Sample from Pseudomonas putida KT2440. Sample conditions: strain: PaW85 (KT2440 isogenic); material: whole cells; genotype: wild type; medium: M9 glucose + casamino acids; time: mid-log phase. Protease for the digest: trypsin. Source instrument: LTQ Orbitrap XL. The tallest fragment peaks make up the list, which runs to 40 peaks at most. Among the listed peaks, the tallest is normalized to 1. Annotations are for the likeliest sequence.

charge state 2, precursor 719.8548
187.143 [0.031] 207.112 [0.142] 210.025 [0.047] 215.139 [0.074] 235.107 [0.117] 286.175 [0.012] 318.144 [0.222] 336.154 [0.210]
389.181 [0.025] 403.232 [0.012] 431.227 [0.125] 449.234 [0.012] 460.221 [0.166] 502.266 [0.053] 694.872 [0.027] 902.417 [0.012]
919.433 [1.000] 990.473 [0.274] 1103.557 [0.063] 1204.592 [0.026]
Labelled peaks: y8 (919.433), y8++ (460.221), y9 (990.473), y10 (1103.557), y11 (1204.592), b2 (235.107), b3 (336.154), b4 (449.234), y8-NH3 (902.417), b3-H2O (318.144), b4-H2O (431.227), b5-H2O (502.266), a2 (207.112), int TL-CO (187.143), int TL (215.139), int TLA (286.175)
Proposed peptide: SFTLAPNAQYGNR, 0.90
PTMs: none | Elemental formula: C63H95N19O20 | Error: -3.5 ppm | Share of listed intensity explained: 96% | Bonds covered: 4 of 12 | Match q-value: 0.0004 | From protein: N-acetylmuramoyl-L-alanine amidase AmiC (amiC, Q88DD0) | Species: Pseudomonas putida | Neutral mass: 1437.695 Da | Order taken from the database: S1-F2, P6-R13